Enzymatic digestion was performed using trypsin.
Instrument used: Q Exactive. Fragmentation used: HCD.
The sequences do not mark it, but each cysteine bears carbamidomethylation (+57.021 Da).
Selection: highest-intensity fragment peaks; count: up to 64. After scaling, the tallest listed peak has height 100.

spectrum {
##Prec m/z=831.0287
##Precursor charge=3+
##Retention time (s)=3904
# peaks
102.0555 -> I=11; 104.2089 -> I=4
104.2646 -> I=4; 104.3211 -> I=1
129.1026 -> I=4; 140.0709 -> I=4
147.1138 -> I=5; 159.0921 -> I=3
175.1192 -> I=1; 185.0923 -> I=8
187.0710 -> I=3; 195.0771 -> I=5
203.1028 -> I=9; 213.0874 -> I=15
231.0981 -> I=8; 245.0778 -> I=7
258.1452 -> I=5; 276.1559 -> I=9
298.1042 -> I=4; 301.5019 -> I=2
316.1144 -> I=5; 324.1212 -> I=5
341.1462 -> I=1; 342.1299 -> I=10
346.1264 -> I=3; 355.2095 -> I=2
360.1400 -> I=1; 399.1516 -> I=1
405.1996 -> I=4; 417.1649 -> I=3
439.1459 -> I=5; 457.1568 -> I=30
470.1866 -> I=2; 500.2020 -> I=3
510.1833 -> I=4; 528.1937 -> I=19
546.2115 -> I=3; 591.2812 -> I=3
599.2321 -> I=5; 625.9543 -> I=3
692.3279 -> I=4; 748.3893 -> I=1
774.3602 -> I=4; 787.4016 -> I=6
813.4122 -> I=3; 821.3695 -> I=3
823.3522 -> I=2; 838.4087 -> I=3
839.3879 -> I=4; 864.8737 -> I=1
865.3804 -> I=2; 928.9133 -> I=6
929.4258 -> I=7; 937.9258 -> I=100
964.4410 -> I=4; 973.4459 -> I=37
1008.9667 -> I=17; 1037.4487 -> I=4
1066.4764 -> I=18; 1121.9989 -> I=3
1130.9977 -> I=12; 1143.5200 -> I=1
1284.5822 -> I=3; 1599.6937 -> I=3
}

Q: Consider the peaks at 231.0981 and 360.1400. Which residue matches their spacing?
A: Gap of 129.0419 observed, consistent with residue mass 129.0426 for glutamate (E).

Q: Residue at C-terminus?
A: K (lysine).

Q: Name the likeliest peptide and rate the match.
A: ETEDAAPTRPQEESEETWEEK (99%)

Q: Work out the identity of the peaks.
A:
102.0555,a1
129.1026,y1-H2O
147.1138,y1
159.0921,immonium W
187.0710,internal DA
203.1028,y3(2+)
213.0874,b2-H2O
231.0981,b2
245.0778,internal ED
258.1452,y2-H2O
276.1559,y2
298.1042,internal EDA-H2O
316.1144,internal EDA
342.1299,b3-H2O
346.1264,internal TED
355.2095,internal PTR
360.1400,b3
405.1996,y3
417.1649,internal TEDA
457.1568,b4-H2O
528.1937,b5-H2O
546.2115,b5
591.2812,y4
599.2321,b6-H2O
692.3279,y5
821.3695,y6
928.9133,y15-H2O(2+)
937.9258,y15(2+)
964.4410,y16-H2O(2+)
973.4459,y16(2+)
1008.9667,y17(2+)
1037.4487,y8
1066.4764,y18(2+)
1121.9989,y19-H2O(2+)
1130.9977,y19(2+)